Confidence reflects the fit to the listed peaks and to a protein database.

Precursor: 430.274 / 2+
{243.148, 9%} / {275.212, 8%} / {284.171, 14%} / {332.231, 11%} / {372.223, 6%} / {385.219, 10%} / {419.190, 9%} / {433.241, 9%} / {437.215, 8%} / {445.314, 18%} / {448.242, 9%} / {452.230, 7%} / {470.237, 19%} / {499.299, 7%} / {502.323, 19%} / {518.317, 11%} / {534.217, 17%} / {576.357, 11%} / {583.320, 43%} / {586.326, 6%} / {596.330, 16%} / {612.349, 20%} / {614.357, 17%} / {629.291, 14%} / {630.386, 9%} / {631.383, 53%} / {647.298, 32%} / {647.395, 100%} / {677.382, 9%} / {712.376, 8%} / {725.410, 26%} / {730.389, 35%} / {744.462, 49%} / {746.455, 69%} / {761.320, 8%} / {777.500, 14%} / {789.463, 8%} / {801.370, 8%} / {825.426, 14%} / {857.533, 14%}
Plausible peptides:
  IVAMIGKK, probability 99%
PTMs: none
Theoretical neutral mass: 858.5361 Da
Matched intensity: 28%
Backbone bonds with an ion: 6 of 7
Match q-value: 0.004
From protein: Cell division protein FtsA (ftsA, A0A1M5FU04)
Protein positions: 17-24
Taxon: Flavobacterium johnsoniae
Neutral mass: 858.533 Da
Stretches of unproven order: none
Identified fragments: 275.212 (y2), 332.231 (y3), 445.314 (y4), 576.357 (y5), 647.395 (y6), 746.455 (y7)

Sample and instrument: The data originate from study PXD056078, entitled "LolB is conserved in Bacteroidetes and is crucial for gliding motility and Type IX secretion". The sample was obtained from Flavobacterium johnsoniae. Enzyme used for proteolysis: trypsin. Instrument for these spectra: timsTOF Pro.